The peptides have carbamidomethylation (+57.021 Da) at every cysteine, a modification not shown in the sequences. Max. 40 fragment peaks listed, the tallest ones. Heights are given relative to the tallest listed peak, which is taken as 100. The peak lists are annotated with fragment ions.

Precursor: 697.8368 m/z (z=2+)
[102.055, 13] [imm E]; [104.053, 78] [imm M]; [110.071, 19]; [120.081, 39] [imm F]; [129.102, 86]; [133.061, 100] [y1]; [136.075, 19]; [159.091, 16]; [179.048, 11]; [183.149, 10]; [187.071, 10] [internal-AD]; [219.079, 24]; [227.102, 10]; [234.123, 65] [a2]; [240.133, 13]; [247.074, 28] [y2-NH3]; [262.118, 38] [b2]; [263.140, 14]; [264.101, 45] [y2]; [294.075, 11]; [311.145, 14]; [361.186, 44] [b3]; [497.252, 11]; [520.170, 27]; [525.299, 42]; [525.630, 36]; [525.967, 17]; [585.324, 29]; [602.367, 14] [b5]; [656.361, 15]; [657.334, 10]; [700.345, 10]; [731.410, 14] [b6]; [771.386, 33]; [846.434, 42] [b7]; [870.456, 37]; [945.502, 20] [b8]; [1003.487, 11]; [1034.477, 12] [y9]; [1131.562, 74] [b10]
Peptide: NFVKLEDVADMN [high, 99%]
Theoretical neutral mass: 1393.6548 Da; Intensity explained: 55%; Bonds covered: 8 of 11; Protein match: Long-chain-fatty-acid--CoA ligase 5 (Acsl5, Q8JZR0); Position in protein: 472-483; Organism: Mus musculus; Measured neutral mass: 1393.659 Da

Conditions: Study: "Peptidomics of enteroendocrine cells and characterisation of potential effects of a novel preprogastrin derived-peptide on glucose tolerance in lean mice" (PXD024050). Source species: Mus musculus. Protease digestion: not performed. Note that the instrument was Q Exactive.